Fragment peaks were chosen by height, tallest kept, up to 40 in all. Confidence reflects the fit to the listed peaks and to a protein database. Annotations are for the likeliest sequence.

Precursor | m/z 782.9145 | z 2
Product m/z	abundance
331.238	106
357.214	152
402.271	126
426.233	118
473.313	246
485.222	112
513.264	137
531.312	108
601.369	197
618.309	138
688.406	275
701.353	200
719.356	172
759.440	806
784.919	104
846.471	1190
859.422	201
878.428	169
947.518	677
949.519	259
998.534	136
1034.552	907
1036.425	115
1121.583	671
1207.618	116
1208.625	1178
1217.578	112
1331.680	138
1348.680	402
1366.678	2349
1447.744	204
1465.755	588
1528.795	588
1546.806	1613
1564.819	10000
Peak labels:
y3 +ALK: 331.238
y4 +A: 402.271
y5 +A: 473.313
y6 +Q: 601.369
y7 +S: 688.406
y8 +A: 759.440
y9 +S: 846.471
y10 +T: 947.518
y11 +S: 1034.552
y12 +S: 1121.583
y13 +S: 1208.625
y15 +GT: 1366.678
y16 +V: 1465.755
b4: 357.214
b7 +SSS: 618.309
b8 +T: 719.356
y15-H2O: 1348.680
y16-H2O: 1447.744
b5-H2O: 426.233
b6-H2O: 513.264
b8-H2O: 701.353
b10-H2O: 859.422
b14-NH3: 1217.578
parent: 1564.819
Possible peptides:
#1 VVGTSSSTSASQAAALK, confident
Modifications: none
Formula: C64H113N19O26
Monoisotopic mass: 1563.8104 Da
Precursor mass error: +2.6 ppm
Cleavages seen: 13 of 16
Protein: Voltage-gated Ion Channel (VIC) Superfamily (AM587_10007864, W2IPR5)
Residues: 169-185
Observed mass: 1563.814 Da

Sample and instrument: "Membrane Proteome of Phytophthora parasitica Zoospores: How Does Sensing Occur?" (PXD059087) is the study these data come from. Organism of origin: Phytophthora nicotianae. Recorded for this sample: material: zoospore flagella membrane fraction; time: zoospore stage; medium: V8 liquid medium, then 2% water agar for 7 days, zoospores released in water; extract: membrane-enriched (Mem-PER), SDS-PAGE gel band in-gel tryptic digest. Digestion protease: trypsin. Instrument | timsTOF Pro.